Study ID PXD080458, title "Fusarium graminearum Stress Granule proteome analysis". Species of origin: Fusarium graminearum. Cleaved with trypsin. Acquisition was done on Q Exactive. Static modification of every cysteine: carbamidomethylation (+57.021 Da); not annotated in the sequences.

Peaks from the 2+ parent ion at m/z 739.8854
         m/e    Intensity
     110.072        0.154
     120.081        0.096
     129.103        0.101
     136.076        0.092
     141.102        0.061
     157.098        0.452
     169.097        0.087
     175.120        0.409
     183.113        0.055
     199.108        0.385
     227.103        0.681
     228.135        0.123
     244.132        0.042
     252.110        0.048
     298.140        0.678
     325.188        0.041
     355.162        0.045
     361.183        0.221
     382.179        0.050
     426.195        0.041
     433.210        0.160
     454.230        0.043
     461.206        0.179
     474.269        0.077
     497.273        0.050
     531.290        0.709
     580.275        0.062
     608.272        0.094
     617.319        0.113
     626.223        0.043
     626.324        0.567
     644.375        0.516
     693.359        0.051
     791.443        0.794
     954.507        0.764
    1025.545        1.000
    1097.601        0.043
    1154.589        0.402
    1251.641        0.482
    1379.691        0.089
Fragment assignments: [(120.081, "imm. F"), (129.103, "a2"), (136.076, "imm. Y"), (141.102, "internal-AP-CO"), (157.098, "b2"), (169.097, "internal-AP"), (175.120, "y1"), (199.108, "internal-PE-CO"), (227.103, "internal-PE"), (228.135, "b3"), (298.140, "internal-APE"), (325.188, "b4"), (355.162, "internal-GAPE"), (361.183, "y3"), (382.179, "internal-AYF"), (454.230, "b5"), (461.206, "internal-PEAY"), (474.269, "y4"), (531.290, "y5"), (608.272, "internal-PEAYF"), (617.319, "y11-H2O++"), (626.324, "y11++"), (644.375, "y6"), (791.443, "y7"), (954.507, "y8"), (1025.545, "y9"), (1154.589, "y10"), (1251.641, "y11"), (1379.691, "y13")]
Possible identities: {"VGAPEAYFLGIADR": 0.99}
Mods: none
Formula: C68H103N17O20
Theoretical neutral mass: 1477.7565 Da
Error: -0.2 ppm
Intensity explained: 93%
Backbone bonds with an ion: 12 of 13
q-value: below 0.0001